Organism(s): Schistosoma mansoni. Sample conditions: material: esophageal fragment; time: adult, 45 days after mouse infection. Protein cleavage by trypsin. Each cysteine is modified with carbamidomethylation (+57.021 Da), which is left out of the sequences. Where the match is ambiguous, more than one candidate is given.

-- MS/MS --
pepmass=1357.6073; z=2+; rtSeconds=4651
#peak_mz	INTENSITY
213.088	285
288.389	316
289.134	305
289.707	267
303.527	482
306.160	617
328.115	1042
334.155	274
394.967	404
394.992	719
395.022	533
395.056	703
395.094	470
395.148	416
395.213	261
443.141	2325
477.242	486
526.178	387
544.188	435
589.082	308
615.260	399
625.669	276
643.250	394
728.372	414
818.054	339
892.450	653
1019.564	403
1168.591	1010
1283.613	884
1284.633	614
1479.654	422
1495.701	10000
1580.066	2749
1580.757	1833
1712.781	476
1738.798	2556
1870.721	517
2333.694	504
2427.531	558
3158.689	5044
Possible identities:
1. WFPDDDTVGWPDDYLTNSLSSQR - strong
Chemical formula: C121H168N30O42
Theoretical neutral mass: 2713.1932 Da
Error: +2.5 ppm
Bonds covered: 7 of 22
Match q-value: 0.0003
Protein: Glycogen debranching enzyme (A0A3Q0KC14)
Position in protein: 1284-1306
Residues the ladder does not order: W1-F2, P3-V8, G9-W10, P11-D12, Y14-L15, T16-L19, S20-R23
Fragment assignments:
mz,ion
213.088,internal PD
306.160,a2
328.115,internal PDD
334.155,b2
443.141,internal PDDD
477.242,y4
544.188,internal PDDDT
643.250,b5-H2O
892.450,y8
1168.591,y10
1283.613,y11
1495.701,y13
1738.798,y15